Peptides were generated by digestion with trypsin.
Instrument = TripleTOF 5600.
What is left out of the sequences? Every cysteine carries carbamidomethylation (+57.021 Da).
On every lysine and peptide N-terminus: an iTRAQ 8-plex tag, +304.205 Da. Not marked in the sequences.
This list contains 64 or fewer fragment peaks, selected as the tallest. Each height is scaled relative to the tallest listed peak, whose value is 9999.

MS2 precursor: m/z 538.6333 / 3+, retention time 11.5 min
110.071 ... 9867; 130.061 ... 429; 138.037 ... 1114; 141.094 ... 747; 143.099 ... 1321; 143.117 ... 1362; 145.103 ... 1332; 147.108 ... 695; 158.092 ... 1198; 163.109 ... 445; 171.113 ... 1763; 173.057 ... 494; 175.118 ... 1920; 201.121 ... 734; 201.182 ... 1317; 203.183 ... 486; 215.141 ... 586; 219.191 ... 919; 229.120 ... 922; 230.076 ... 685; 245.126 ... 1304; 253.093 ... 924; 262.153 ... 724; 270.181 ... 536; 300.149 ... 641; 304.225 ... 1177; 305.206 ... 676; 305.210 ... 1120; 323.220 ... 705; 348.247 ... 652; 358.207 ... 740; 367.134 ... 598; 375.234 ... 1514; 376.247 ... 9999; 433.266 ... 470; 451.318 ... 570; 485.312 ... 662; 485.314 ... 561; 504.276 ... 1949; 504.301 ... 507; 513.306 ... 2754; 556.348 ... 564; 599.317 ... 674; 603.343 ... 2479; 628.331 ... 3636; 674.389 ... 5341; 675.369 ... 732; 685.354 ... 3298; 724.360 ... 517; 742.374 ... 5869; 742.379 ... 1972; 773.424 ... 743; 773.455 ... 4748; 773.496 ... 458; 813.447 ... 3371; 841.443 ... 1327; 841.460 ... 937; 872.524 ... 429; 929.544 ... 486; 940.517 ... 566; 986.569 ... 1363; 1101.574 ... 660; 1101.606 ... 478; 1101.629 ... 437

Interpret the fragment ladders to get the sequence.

The precursor at m/z 538.6333, charge 3+, has a neutral mass of 1612.878 Da.

The y-ion series, read from the C-terminus, with a start of 19.018 (water plus a proton):
y1 175.118: +156.100 = R
y2 262.153: +87.035 = S
y3 375.234: +113.081 = L/I
y4 504.276: +129.042 = E
y5 603.343: +99.067 = V
y6 674.389: +71.046 = A
y7 773.455: +99.066 = V
y8 872.524: +99.069 = V
y9 929.544: +57.020 = G
y10 986.569: +57.025 = G
y11 1101.606: +115.037 = D
From the end of the y ladder to the whole peptide (MH+): 512.28 = a stretch of undetermined residues

The b ladder begins at 1.007 (a proton) and is read from the N-terminus:
b1 376.247: +375.240 = A with the terminal +304.21
b2 513.306: +137.059 = H
b3 628.331: +115.025 = D
b4 685.354: +57.023 = G
b5 742.379: +57.025 = G
b6 841.443: +99.064 = V
b7 940.517: +99.074 = V

The match is the peptide AHDGGVVAVELSR. Its calculated mass is 1612.884 Da. The ladders do not distinguish L from I.

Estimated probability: 99%
Annotation: y1 = 175.118, y2 = 262.153, y3 = 375.234, y4 = 504.276, y5 = 603.343, y6 = 674.389, y7 = 773.455, y8 = 872.524, y9 = 929.544, y10 = 986.569, y11 = 1101.606, b1 = 376.247, b2 = 513.306, b3 = 628.331, b4 = 685.354, b5 = 742.379, b6 = 841.443, b7 = 940.517, y1-17 = 158.092, y2-17 = 245.126, y3-17 = 358.207, b5-18 = 724.360, a2 = 485.314, a6 = 813.447, int. VA-28 = 143.117, int. VA = 171.113, int. DG = 173.057, int. VE = 229.120, int. DGG = 230.076, int. HD = 253.093, int. VVA = 270.181, int. HDGG = 367.134, immonium H = 110.071, whole tag = 305.210